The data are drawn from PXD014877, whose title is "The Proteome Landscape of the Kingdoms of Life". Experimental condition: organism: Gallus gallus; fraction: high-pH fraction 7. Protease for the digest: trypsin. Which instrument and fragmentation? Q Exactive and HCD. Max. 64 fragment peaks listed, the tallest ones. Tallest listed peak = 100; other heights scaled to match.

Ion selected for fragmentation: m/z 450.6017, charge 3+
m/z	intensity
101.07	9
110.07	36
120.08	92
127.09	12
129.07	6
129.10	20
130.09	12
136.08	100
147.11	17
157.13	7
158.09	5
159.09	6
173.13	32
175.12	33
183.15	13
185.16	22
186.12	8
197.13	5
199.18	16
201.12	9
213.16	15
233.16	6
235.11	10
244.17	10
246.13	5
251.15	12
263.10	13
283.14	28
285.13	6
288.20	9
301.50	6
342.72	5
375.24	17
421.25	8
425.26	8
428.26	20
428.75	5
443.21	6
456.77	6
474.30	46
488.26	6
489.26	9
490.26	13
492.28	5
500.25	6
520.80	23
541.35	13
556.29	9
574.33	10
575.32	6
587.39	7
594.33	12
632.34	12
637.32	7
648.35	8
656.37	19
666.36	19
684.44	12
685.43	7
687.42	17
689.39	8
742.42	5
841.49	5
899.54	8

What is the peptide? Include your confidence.
TVLHSQPIVSIR
Confidence in the match: 99%

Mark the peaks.
* 101.07 = Imm-Q
* 110.07 = Imm-H
* 158.09 = y_1-NH3
* 173.13 = a_2
* 175.12 = y_1
* 201.12 = b_2
* 288.20 = y_2
* 342.72 = y_6^2
* 375.24 = y_3
* 474.30 = y_4
* 587.39 = y_5
* 648.35 = b_6-H2O
* 666.36 = b_6
* 684.44 = y_6
* 899.54 = y_8

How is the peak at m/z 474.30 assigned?
mz=474.30; ion=y_4; description=the last 4 residues (VSIR), charge 1+

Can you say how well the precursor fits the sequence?
theoretical_mz=450.6015; error=+0.4 ppm.